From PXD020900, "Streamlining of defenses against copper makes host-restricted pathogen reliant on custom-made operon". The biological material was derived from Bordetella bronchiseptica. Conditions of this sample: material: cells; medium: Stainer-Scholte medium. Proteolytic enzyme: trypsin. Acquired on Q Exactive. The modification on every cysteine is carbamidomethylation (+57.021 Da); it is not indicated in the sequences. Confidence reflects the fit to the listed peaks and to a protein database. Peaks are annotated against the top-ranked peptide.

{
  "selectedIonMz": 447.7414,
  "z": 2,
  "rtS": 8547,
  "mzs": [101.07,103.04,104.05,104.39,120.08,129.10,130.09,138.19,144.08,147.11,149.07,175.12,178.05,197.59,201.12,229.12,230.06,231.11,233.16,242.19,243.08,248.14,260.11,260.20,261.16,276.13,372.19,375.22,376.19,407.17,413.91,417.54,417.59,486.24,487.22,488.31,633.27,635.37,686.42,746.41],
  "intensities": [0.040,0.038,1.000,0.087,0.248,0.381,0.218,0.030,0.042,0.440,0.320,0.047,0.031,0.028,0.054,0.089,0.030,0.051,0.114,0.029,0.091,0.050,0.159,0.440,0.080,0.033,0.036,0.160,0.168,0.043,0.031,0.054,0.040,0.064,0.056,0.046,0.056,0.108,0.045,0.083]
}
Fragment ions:
Imm-Q: 101.07
Imm-M: 104.05
Imm-F: 120.08
y1-H2O: 129.10
y1-NH3: 130.09
y1: 147.11
ID-CO internal: 201.12
ID internal: 229.12
FI-CO internal: 233.16
y2-H2O: 242.19
b2-NH3: 243.08
QF-CO internal: 248.14
b2: 260.11
y2: 260.20
FI internal: 261.16
QF internal: 276.13
y3: 375.22
FID internal: 376.19
b3: 407.17
y4: 488.31
y5: 635.37
y6-NH3: 746.41
Sequence: MQFIDLK (secure, 99%)
Calculated mass: 893.4681 Da; Precursor error: +0.2 ppm; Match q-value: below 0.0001